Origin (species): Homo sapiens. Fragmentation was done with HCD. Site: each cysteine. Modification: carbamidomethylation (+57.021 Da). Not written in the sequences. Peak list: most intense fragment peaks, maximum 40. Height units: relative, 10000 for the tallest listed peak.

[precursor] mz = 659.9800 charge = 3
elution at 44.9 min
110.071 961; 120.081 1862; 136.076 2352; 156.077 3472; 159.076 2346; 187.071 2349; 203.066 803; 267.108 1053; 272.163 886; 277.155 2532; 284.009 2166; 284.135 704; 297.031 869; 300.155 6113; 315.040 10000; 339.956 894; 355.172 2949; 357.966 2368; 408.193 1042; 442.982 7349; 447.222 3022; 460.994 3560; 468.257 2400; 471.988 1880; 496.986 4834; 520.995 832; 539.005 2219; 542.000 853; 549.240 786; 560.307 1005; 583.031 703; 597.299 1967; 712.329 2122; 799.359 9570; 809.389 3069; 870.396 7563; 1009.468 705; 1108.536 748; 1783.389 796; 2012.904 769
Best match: DAIFIM[+15.9949]TSNVASDEIAQH
Probability: 0.99
Formula: C84H132N22O31S
Theoretical neutral mass: 1976.9150 Da
Mass error: +1.6 ppm
Share of listed intensity explained: 52%
Bonds covered: 13 of 17
Protein's organism: Homo sapiens
Residues the ladder does not order: D1-A2, M6-N9
Assigned peaks:
imm. H	110.071
imm. F	120.081
y1	156.077
a2	159.076
b2	187.071
internal SD	203.066
y2-NH3	267.108
a3	272.163
y2	284.135
b3	300.155
y3	355.172
internal FIM[+15.9949]	408.193
b4	447.222
y4	468.257
b5	560.307
y5	597.299
y6	712.329
y7	799.359
y8	870.396
b9	1009.468
b10	1108.536